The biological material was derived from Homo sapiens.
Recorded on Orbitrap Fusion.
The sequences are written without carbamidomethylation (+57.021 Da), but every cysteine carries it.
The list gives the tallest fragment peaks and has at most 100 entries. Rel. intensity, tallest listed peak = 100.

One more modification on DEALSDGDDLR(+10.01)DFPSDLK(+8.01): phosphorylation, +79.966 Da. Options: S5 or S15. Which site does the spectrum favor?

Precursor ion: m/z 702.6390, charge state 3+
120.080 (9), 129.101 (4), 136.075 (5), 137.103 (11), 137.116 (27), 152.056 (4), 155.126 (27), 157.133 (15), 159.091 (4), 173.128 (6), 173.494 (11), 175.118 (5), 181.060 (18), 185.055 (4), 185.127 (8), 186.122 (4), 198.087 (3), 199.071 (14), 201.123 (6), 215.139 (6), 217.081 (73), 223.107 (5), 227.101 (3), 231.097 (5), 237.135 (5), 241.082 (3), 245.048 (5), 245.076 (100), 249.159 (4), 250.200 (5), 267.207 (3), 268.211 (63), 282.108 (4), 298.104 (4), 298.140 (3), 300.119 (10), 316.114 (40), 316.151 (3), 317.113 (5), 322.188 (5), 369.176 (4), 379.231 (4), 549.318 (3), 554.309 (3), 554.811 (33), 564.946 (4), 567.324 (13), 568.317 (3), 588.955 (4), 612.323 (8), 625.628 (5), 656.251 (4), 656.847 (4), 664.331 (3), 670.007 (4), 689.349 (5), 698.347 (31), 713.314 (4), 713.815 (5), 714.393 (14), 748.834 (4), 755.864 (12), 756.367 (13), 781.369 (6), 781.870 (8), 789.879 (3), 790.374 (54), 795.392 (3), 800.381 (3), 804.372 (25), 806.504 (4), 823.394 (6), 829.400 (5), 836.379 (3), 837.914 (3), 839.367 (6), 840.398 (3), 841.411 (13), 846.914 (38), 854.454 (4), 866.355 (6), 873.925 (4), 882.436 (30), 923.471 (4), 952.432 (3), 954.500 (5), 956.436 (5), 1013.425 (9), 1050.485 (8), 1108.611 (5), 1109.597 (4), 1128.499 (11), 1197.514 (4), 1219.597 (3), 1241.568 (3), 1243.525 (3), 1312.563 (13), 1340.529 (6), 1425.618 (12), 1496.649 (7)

On the basis of y9 2+ at 554.811, y12 2+ at 698.347 and y6 at 714.393, the site that fits is S5, not S15. DEALS(+79.97)DGDDLR(+10.01)DFPSDLK(+8.01), with S5 as the site.

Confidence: 0.99
Peaks accounted for: 120.08 immonium F; 137.12 y1-H2O; 155.13 y1; 157.13 int AL-CO; 185.13 int AL; 217.08 a2; 245.08 b2; 250.20 y2-H2O; 268.21 y2; 282.11 int PSD-H2O; 298.10 b3-H2O; 298.14 int SDL-H2O; 300.12 int PSD; 316.11 b3; 316.15 int SDL; 317.11 b3 13C; 549.32 y5-H2O; 554.81 y9 2+; 567.32 y5; 612.32 y10 2+; 689.35 y12-H2O 2+; 698.35 y12 2+; 714.39 y6; 755.86 y13 2+; 756.37 y13 2+ 13C; 790.37 y14-H3PO4 2+; 839.37 y14 2+; 846.91 y15-H3PO4 2+; 882.44 y16-H3PO4 2+; 1108.61 y9; 1109.60 y9 13C